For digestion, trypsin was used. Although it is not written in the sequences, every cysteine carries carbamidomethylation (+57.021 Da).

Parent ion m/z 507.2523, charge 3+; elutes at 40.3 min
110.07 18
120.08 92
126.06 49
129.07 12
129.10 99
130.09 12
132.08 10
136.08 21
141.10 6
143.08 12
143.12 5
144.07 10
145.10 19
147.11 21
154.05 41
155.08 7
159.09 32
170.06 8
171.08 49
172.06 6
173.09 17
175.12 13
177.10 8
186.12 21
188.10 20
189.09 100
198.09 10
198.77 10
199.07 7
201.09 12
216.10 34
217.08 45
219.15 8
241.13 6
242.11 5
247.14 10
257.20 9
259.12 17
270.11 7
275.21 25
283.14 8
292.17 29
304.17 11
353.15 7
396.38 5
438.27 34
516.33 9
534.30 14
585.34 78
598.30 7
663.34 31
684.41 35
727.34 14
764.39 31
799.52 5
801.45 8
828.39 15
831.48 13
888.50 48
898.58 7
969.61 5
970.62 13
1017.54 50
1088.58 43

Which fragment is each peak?
147.11 y1
275.21 y2
438.27 y3
585.34 y4
684.41 y5
831.48 y6
888.50 y7
1017.54 y8
1088.58 y9
217.08 b2
129.10 y1-H2O
130.09 y1-NH3
257.20 y2-H2O
199.07 b2-H2O
189.09 a2
145.10 int TA-CO
155.08 int TA-H2O
173.09 int TA
188.10 int NT-CO
198.09 int NT-H2O
201.09 int AE
216.10 int NT
219.15 int FV-CO
247.14 int FV
292.17 int YK
304.17 int GFV
120.08 Imm-F
136.08 Imm-Y

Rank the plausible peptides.
SENTAEGFVFYKK
Match probability: 99%
Alternatives: n/a

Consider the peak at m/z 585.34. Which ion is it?
m/z 585.34, ion y4, the last 4 residues (FYKK), charge 1+.